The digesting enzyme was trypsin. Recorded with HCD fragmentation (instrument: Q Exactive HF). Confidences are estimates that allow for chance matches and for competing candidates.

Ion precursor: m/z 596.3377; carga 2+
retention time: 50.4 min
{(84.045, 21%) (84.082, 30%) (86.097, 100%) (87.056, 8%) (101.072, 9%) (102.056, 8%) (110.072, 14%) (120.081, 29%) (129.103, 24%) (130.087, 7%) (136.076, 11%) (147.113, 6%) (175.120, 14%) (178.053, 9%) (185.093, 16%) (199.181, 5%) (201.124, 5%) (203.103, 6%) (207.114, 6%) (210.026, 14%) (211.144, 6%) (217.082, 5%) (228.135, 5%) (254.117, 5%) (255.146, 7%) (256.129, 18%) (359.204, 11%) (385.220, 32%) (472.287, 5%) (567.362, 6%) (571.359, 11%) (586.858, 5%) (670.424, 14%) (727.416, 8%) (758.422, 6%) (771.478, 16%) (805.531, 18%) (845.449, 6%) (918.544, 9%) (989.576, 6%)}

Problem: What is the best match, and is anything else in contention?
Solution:
  TTAFTVVIPSR - 0.99

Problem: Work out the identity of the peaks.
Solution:
mz,ion
86.097,imm L/I
120.081,imm F
175.120,y1
185.093,b2-H2O
201.124,internal TV
203.103,b2
211.144,internal IP
256.129,b3-H2O
359.204,y3
472.287,y4
571.359,y5
670.424,y6
771.478,y7
918.544,y8
989.576,y9